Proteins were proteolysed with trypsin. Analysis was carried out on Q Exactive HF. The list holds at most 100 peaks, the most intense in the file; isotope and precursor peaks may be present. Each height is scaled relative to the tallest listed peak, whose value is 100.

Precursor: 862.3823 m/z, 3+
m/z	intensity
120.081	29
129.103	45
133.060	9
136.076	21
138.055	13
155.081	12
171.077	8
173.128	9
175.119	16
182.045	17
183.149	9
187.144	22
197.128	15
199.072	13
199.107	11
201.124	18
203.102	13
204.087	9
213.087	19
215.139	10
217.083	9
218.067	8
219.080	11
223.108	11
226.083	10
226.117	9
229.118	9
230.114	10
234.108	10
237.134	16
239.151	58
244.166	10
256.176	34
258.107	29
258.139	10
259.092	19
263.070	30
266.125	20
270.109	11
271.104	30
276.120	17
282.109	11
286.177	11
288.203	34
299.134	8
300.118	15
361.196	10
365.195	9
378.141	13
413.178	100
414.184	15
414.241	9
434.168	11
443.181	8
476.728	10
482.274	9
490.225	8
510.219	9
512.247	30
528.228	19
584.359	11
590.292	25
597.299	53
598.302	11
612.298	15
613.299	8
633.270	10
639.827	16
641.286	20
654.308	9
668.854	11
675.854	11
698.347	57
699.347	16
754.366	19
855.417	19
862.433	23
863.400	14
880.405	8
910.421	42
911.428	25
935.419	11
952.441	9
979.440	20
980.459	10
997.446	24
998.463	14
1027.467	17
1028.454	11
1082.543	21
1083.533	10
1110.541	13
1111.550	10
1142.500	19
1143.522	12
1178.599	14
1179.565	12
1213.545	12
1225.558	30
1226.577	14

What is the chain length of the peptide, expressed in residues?
It has 23 residues.

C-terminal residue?
Glutamate (E)

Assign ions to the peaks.
413.18	y3
239.15	b2-NH3
698.35	b6
597.30	b5
910.42	b8
256.18	b2
263.07	int DM[Oxidation]
1225.56	b11
512.25	y4
258.11	y2-H2O
911.43	b8 isotope
997.45	b9
187.14	int TL-CO
1082.54	a10
266.13	int HQ
641.29	y5
979.44	b9-H2O
855.42	y7
1142.50	y10
213.09	int PD
528.23	int PDSLD
754.37	y6
259.09	y2-NH3
201.12	int SL
276.12	y2
1027.47	y9
699.35	b6 isotope
237.13	int VH
300.12	int PDS
197.13	int TL-H2O
414.18	y3 isotope
1110.54	b10
199.07	int DT-H2O
1213.55	y11
282.11	int PDS-H2O
598.30	b5 isotope
1028.45	b19-H2O²⁺
199.11	int TP
219.08	int M[Oxidation]A
215.14	int TL
476.73	y8-H2O²⁺
1111.55	b10 isotope
482.27	b4
217.08	int DT
229.12	int LD
952.44	y8-H2O
365.20	int VHQ
173.13	int SL-CO
490.23	b9-H2O²⁺

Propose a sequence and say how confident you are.
#1 VRPEDTPDSLDM[Oxidation]ADGDTLEVHQE (99%)

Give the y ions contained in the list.
y2, y3, y4, y5, y6, y7, y9, y10 and y11.

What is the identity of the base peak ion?
m/z: 413.178 | Ion: y3 | Description: the last 3 residues (HQE), charge 1+

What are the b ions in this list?
b2, b4, b5, b6, b8, b9, b10 and b11.